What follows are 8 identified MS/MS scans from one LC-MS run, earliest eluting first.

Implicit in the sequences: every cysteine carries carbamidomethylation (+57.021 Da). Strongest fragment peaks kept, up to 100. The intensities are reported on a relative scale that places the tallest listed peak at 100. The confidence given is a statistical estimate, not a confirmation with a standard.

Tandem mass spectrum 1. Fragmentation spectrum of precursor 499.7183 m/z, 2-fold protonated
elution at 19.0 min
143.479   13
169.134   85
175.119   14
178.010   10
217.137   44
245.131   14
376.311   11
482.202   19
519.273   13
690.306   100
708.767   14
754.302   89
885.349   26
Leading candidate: LMSSM[Oxidation]EER
Estimated confidence: probable
Share of listed intensity explained: 64%
Residues whose order the peaks leave open: S3-E7
What each peak is: 175.119 y1, 217.137 a2, 245.131 b2, 690.306 y6-64, 754.302 y6, 885.349 y7

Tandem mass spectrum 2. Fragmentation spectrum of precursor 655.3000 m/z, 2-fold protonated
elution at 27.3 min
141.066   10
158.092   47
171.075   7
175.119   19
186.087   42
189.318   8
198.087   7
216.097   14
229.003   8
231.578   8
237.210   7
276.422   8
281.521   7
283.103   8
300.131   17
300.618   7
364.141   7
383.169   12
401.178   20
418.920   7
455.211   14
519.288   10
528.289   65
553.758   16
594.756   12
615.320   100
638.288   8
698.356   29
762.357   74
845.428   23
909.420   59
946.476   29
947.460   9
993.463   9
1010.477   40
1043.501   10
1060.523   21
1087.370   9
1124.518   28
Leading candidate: NANTFM[Oxidation]SPQQR
Estimated confidence: confident
Share of listed intensity explained: 82%
Residues whose order the peaks leave open: N1-A2, P8-Q10
What each peak is: 158.092 a2, 175.119 y1, 186.087 b2, 198.087 int. NT-18, 216.097 int. NT, 283.103 b3-17, 300.131 b3, 383.169 b4-18, 401.178 b4, 455.211 y7(2+), 528.289 y4, 553.758 y9-18(2+), 615.320 y5, 698.356 y6-64, 762.357 y6, 845.428 y7-64, 909.420 y7, 946.476 y8-64, 1010.477 y8, 1060.523 y9-64, 1124.518 y9

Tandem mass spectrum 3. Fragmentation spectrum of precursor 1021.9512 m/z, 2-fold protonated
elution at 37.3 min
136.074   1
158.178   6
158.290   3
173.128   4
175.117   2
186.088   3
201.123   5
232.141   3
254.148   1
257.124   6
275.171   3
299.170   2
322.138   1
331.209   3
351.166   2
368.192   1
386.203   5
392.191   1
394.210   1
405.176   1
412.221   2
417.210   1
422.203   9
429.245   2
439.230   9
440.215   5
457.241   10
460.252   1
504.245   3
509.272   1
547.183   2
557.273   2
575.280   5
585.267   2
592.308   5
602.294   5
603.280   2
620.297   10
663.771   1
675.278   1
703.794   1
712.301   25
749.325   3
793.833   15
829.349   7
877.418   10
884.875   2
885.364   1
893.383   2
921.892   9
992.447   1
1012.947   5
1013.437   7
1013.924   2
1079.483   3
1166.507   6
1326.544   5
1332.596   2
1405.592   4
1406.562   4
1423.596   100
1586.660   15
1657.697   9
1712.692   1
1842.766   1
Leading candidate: SLGQAYPCSSDKECEVGR
Estimated confidence: confident
Share of listed intensity explained: 52%
Residues whose order the peaks leave open: S1-L2, E13-C14
What each peak is: 136.074 immonium Y, 173.128 a2, 175.117 y1, 186.088 int. GQ, 201.123 b2, 232.141 y2, 257.124 int. GQA, 299.170 int. LGQ, 331.209 y3, 368.192 b4-18, 386.203 b4, 429.245 a5, 439.230 b5-18, 440.215 b5-17, 457.241 b5, 460.252 y4, 547.183 int. PCSSD, 592.308 a6, 602.294 b6-18, 603.280 b6-17, 620.297 b6, 663.771 y11(2+), 675.278 int. PCSSDK, 703.794 b13-17(2+), 749.325 y6, 793.833 y13(2+), 829.349 y14(2+), 877.418 y7, 884.875 y15-17(2+), 893.383 y15(2+), 921.892 y16(2+), 992.447 y8, 1012.947 precursor-18(2+), 1013.437 precursor-17(2+), 1079.483 y9, 1166.507 y10, 1326.544 y11, 1405.592 b13-18, 1586.660 y13, 1657.697 y14, 1712.692 b15, 1842.766 y16

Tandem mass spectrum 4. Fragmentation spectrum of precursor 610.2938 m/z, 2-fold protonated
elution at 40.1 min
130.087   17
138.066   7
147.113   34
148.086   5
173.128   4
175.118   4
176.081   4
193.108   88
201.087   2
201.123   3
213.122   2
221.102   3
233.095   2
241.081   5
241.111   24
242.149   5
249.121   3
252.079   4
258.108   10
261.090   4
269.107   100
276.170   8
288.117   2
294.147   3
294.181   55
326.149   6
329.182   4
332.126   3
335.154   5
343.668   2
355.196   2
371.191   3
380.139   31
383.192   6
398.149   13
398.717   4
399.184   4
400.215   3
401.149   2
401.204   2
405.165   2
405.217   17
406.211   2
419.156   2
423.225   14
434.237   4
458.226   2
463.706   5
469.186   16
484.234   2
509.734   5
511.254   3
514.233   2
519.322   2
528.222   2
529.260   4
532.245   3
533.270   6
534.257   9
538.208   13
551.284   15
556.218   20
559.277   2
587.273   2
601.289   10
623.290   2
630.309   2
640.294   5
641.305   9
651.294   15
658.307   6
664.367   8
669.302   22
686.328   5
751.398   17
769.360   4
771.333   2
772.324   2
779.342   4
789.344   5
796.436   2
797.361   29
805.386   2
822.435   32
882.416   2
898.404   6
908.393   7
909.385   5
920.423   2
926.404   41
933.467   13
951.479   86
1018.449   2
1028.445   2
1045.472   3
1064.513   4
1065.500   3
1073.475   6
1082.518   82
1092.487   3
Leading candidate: HMEASLQEFK
Estimated confidence: confident
Share of listed intensity explained: 79%
Residues whose order the peaks leave open: none
What each peak is: 130.087 y1-17, 147.113 y1, 173.128 int. SL-28, 201.087 int. EA, 201.123 int. SL, 233.095 int. ME-28, 241.111 a2, 242.149 int. LQ, 258.108 int. QE, 261.090 int. ME, 269.107 b2, 276.170 y2-18, 288.117 int. EAS, 294.181 y2, 326.149 b6-18(2+), 329.182 int. SLQ, 332.126 int. MEA, 335.154 b6(2+), 371.191 int. LQE, 380.139 b3-18, 398.149 b3, 399.184 b7(2+), 401.204 int. EASL, 405.217 y3-18, 419.156 int. MEAS, 423.225 y3, 458.226 int. SLQE, 463.706 b8(2+), 469.186 b4, 528.222 a5, 533.270 y4-18, 534.257 y4-17, 538.208 b5-18, 551.284 y4, 556.218 b5, 601.289 precursor-18(2+), 641.305 a6, 651.294 b6-18, 664.367 y5, 669.302 b6, 751.398 y6, 797.361 b7, 822.435 y7, 898.404 a8, 908.393 b8-18, 909.385 b8-17, 926.404 b8, 933.467 y8-18, 951.479 y8, 1045.472 a9, 1064.513 y9-18, 1065.500 y9-17, 1073.475 b9, 1082.518 y9

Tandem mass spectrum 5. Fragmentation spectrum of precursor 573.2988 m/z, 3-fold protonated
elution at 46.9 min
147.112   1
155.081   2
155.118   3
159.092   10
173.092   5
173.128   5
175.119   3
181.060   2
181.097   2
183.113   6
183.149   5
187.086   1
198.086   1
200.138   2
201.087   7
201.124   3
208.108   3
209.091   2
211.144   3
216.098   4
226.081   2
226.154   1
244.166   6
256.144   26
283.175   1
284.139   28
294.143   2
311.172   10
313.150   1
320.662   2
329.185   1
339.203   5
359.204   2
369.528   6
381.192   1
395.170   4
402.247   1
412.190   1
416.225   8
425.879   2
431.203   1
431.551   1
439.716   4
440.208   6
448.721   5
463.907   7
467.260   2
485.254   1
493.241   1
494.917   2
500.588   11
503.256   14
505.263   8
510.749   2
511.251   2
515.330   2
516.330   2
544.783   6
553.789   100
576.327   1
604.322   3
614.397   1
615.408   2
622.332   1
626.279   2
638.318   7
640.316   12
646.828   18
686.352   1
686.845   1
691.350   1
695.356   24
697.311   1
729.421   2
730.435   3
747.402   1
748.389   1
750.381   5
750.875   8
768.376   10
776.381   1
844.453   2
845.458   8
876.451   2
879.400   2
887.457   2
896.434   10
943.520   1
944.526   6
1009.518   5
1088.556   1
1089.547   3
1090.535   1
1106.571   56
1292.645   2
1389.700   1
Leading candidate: LSQPWPLQQHSGPSR
Estimated confidence: confident
Share of listed intensity explained: 79%
Residues whose order the peaks leave open: L1-S2, P13-S14
What each peak is: 155.081 int. GP, 159.092 immonium W, 173.128 a2, 175.119 y1, 183.113 b2-18, 183.149 int. PL-28, 198.086 int. SQ-18, 201.124 b2, 211.144 int. PL, 216.098 int. SQ, 256.144 int. PW-28, 284.139 int. PW, 311.172 b3-18, 313.150 int. SQP, 320.662 y6(2+), 329.185 b3, 339.203 int. PLQ, 359.204 y3, 381.192 int. PWP, 416.225 y4, 439.716 y8-18(2+), 440.208 y8-17(2+), 448.721 y8(2+), 463.907 y12(3+), 467.260 int. PLQQ, 503.256 y5, 505.263 y9(2+), 544.783 y10-18(2+), 553.789 y10(2+), 604.322 int. PLQQH, 622.332 int. PWPLQ, 638.318 y11-17(2+), 640.316 y6, 646.828 y11(2+), 686.352 y12-18(2+), 686.845 y12-17(2+), 691.350 b6-18, 695.356 y12(2+), 750.381 y13-18(2+), 750.875 y13-17(2+), 768.376 y7, 879.400 y8-17, 896.434 y8, 1009.518 y9, 1088.556 y10-18, 1089.547 y10-17, 1106.571 y10, 1292.645 y11, 1389.700 y12

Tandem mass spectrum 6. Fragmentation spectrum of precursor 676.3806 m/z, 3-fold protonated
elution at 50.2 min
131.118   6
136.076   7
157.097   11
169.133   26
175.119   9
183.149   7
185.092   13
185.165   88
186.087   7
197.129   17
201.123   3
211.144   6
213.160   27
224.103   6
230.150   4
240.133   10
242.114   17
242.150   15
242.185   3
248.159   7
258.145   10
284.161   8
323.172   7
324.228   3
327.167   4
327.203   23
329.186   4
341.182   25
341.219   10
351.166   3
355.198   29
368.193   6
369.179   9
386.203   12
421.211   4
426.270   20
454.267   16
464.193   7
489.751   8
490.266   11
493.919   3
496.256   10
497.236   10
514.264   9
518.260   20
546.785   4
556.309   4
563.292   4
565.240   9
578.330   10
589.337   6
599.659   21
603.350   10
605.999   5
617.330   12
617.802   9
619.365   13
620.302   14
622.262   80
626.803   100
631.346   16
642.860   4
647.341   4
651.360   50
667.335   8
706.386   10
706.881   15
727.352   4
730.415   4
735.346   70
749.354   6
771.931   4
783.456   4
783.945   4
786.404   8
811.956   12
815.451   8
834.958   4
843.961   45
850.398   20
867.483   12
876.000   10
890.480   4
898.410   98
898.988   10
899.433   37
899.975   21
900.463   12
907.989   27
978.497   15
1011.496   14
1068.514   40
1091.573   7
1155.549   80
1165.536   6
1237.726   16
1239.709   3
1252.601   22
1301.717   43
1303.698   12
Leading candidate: VIQGSLQPIIKTEGPAM[Oxidation]TK
Estimated confidence: confident
Share of listed intensity explained: 30%
Residues whose order the peaks leave open: V1-I2, L6-Q7, P8-I9, P15-M17, T18-K19
What each peak is: 185.165 a2, 213.160 b2, 230.150 y2-18, 240.133 int. GSL-18, 248.159 y2, 258.145 int. GSL, 324.228 int. PII, 341.219 b3, 386.203 int. IQGS, 489.751 y9(2+), 556.309 y6-64, 563.292 y5, 619.365 y12-64(2+), 620.302 y6, 651.360 y12(2+), 706.386 y13-18(2+), 706.881 y13-17(2+), 749.354 y7, 771.931 y14(2+), 786.404 y8-64, 811.956 y16-64(2+), 815.451 y15(2+), 834.958 y16-18(2+), 843.961 y16(2+), 850.398 y8, 890.480 b17(2+), 898.988 y17-18(2+), 907.989 y17(2+), 978.497 y9, 1091.573 y10, 1301.717 y12
Apparently also in the isolation window: VPSGLYLGTCER (2+), giving 175.119 y1, 197.129 b2, 284.161 b3, 341.182 b4, 454.267 b5, 464.193 y3, 565.240 y4, 617.330 b6, 622.262 y5, 730.415 b7, 735.346 y6, 898.410 y7, 1011.496 y8, 1068.514 y9, 1155.549 y10, 1252.601 y11

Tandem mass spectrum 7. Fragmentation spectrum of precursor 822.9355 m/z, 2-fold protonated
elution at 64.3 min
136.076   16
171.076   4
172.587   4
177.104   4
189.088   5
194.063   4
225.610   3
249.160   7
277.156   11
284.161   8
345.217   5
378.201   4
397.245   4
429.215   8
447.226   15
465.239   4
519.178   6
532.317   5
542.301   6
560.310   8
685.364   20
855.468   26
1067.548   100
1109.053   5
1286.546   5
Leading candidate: YLTSIPDGIPANVER
Estimated confidence: probable
Share of listed intensity explained: 77%
Residues whose order the peaks leave open: Y1-L2, P6-D7, G8-I9, P10-R15
What each peak is: 136.076 immonium Y, 171.076 int. TS-18, 189.088 int. TS, 249.160 a2, 277.156 b2, 378.201 b3, 447.226 b4-18, 465.239 b4, 560.310 b5-18, 685.364 y6, 855.468 y8, 1067.548 y10

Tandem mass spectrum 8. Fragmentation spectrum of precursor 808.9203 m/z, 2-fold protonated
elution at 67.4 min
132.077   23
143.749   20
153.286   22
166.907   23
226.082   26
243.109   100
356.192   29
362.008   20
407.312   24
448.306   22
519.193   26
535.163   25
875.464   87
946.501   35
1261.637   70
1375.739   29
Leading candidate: NQISDIAPDAFQGLK
Estimated confidence: probable
Share of listed intensity explained: 60%
Residues whose order the peaks leave open: N1-Q2, S4-I6, P8-K15
What each peak is: 226.082 b2-17, 243.109 b2, 356.192 b3, 875.464 y8, 946.501 y9, 1261.637 y12

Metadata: The sample was sourced from Mus musculus. Conditioned serum-free medium (acetone precipitated) or decellularized ECM (urea scraped); reduced with TCEP, alkylated with iodoacetamide, trypsin digested, C18 ZipTip desalted; nanoLC C18 90 min gradient, Q Exactive Plus, positive mode, top-10 HCD DDA. The proteins had been digested by trypsin. The experiment used HCD for fragmentation.